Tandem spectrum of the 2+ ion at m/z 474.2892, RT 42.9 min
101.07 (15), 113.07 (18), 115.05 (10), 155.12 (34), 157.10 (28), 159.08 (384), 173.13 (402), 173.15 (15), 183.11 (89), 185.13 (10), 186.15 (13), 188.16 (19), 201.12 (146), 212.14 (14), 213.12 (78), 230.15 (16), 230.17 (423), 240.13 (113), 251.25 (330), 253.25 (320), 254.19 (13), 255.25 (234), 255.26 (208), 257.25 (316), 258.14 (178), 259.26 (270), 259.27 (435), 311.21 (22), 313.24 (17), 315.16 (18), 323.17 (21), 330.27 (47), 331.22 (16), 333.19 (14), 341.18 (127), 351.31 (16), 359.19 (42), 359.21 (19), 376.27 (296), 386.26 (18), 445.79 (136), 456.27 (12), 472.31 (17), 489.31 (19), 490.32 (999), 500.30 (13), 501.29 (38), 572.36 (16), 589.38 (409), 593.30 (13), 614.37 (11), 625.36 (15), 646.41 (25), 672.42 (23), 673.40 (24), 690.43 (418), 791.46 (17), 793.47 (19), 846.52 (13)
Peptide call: TGVTVNK[TMT6plex]
Chance of being right: 99%
Lower-ranked matches: -
Modified residues: a TMT 6/10/11-plex tag on K7
Formula: C38[13C]4H75N10[15N]O13
Monoisotopic mass: 946.5650 Da
Mass error: -1.3 ppm
Backbone bonds with an ion: 6 of 6
Order not shown by the fragments: none
Annotation:
m/z 157.10: internal-GV
m/z 159.08: b2
m/z 173.13: internal-VT-CO
m/z 183.11: internal-VT-H2O
m/z 201.12: internal-VT
m/z 230.15: a3
m/z 230.17: tag ion
m/z 240.13: b3-H2O
m/z 258.14: b3
m/z 315.16: internal-TVN
m/z 341.18: b4-H2O
m/z 359.19: b4
m/z 376.27: y1
m/z 472.31: y2-H2O
m/z 490.32: y2
m/z 572.36: y3-NH3
m/z 589.38: y3
m/z 672.42: y4-H2O
m/z 673.40: y4-NH3
m/z 690.43: y4
m/z 846.52: y6

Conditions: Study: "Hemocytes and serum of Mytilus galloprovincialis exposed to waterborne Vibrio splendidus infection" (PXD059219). The sample was sourced from Mytilus galloprovincialis. Sample details: run type: fraction series; material: hemocytes; tmt mix: 5 control and 5 Vibrio splendidus infected pools; fraction: high pH fraction 3. Digestion enzyme: trypsin. Data acquired on LTQ Orbitrap Elite.